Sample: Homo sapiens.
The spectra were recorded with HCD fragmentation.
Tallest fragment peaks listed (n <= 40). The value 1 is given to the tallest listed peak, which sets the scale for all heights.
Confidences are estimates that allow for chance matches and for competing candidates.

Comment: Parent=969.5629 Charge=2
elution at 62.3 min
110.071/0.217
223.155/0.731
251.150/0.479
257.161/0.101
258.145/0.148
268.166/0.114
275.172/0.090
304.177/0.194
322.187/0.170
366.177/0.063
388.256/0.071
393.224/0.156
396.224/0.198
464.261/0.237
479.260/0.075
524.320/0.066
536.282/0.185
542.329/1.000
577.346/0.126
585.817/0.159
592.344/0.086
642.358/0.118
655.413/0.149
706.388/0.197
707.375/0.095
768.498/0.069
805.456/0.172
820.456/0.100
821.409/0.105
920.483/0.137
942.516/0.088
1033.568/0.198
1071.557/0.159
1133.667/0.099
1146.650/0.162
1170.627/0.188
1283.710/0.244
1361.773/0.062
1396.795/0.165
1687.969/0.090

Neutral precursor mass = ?
Mass (neutral) 1937.111 Da, computed as (m/z − 1.00728) × 2.

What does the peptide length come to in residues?
It has 18 residues.

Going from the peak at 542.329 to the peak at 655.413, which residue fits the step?
A difference of 113.084 is observed; it matches leucine or isoleucine (L/I), residue mass 113.084.

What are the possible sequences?
HIAAAIEVHEVLLPGLQK
Estimated probability: 0.99

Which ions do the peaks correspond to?
110.071 immonium H | 223.155 a2 | 251.150 b2 | 257.161 y2-18 | 258.145 y2-17 | 268.166 internal LPG | 275.172 y2 | 304.177 b3-18 | 322.187 b3 | 366.177 internal EVH | 388.256 y3 | 393.224 b4 | 396.224 internal PGLQ | 464.261 b5 | 479.260 internal IEVH | 536.282 b10^2 | 542.329 y5 | 577.346 b6 | 585.817 b11^2 | 642.358 b12^2 | 655.413 y6 | 706.388 b7 | 768.498 y7 | 805.456 b8 | 942.516 b9 | 1071.557 b10 | 1133.667 y10 | 1170.627 b11 | 1283.710 b12 | 1361.773 y12 | 1396.795 b13 | 1687.969 y16

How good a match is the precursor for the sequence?
Computed m/z 969.5622, giving +0.7 ppm error.

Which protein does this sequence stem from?
Fumarate hydratase, mitochondrial (FH, P07954), residues 196 to 213.

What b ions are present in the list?
b2, b3, b4, b5, b6, b7, b8, b9, b10, b11, b12 and b13.

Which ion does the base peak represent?
m/z 542.329 represents y5, namely the last 5 residues (PGLQK), charge 1+.